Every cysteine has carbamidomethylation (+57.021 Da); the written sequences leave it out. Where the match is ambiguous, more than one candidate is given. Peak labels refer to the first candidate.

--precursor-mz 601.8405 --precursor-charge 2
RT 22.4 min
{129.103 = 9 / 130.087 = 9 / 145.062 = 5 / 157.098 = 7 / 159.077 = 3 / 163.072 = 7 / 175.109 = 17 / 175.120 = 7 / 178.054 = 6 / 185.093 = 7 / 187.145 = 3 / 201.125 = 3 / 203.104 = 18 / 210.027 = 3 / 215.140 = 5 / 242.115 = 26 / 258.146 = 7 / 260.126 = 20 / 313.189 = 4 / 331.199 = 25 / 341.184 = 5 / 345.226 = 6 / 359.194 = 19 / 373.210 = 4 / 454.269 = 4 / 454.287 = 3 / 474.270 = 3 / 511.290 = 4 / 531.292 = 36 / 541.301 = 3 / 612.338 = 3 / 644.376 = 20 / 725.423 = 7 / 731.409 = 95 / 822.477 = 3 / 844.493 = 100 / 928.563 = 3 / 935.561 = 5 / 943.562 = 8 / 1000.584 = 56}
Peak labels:
175.120 y1 +R
345.226 y3 +AV
474.270 y4 +E
531.292 y5 +G
644.376 y6 +I
731.409 y7 +S
844.493 y8 +I
943.562 y9 +V
1000.584 y10 +G
203.104 b2 +TT
260.126 b3 +G
359.194 b4 +V
185.093 b2-H2O
242.115 b3-H2O
341.184 b4-H2O
454.269 b5-H2O
541.301 b6-H2O
175.109 a2
331.199 a4
129.103 internal GV-CO
157.098 internal GV
159.077 internal TG
201.125 internal IS
258.146 internal TGV
What it could be: {"TTGVISIGEAVR": "99%"}
Mods: none; Formula: C51H91N15O18; Error: -0.2 ppm; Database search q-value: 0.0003; Taxon: Kuenenia stuttgartiensis; Termini: one end was not made by the enzyme; Order taken from the database: A10-V11

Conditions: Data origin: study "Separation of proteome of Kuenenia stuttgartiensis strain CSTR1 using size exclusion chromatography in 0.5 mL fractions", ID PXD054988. This sample is of Candidatus Kuenenia stuttgartensis origin. The sample: run type: fraction series; strain: CSTR1; material: cell extract; extract: size exclusion fraction F17 (0.5 mL); fraction: F17. The protein sample was treated with trypsin for digestion. MS instrument: Orbitrap Fusion | fragmentation: HCD.